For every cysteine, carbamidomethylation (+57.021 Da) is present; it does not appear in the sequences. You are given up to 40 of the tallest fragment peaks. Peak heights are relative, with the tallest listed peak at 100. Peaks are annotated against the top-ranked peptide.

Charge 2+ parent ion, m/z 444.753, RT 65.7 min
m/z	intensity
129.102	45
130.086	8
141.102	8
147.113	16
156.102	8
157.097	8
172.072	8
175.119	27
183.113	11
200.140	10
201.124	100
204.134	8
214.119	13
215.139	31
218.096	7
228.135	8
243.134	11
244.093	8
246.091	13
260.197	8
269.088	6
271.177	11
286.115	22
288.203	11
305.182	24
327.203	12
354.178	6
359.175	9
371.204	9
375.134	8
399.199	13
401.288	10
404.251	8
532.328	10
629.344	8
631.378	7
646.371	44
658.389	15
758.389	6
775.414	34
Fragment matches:
* 175.119 = y(1)
* 288.203 = y(2)
* 401.288 = y(3)
* 532.328 = y(4)
* 646.371 = y(5)
* 775.414 = y(6)
* 243.134 = b(2)
* 271.177 = y(2)-NH3
* 629.344 = y(5)-NH3
* 758.389 = y(6)-NH3
* 215.139 = a(2)
* 359.175 = int(NMI)
* 375.134 = int(ENM)
Top candidate: IENMILR
Reliability: firm
Alternative assignments: none close
Calculated mass: 887.4899 Da; Share of listed intensity explained: 35%; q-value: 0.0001; Protein match: Tex-like protein N-terminal domain protein (HMPREF0397_1448, D5RE13); Location: 248-254; Observed mass: 887.491 Da; Order taken from the database: none

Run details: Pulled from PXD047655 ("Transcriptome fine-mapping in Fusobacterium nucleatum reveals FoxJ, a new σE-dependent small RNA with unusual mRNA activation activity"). The specimen is from Fusobacterium nucleatum subsp. nucleatum ATCC 23726. enzyme=trypsin. Tandem mass spectra were obtained on Orbitrap Fusion by means of HCD fragmentation.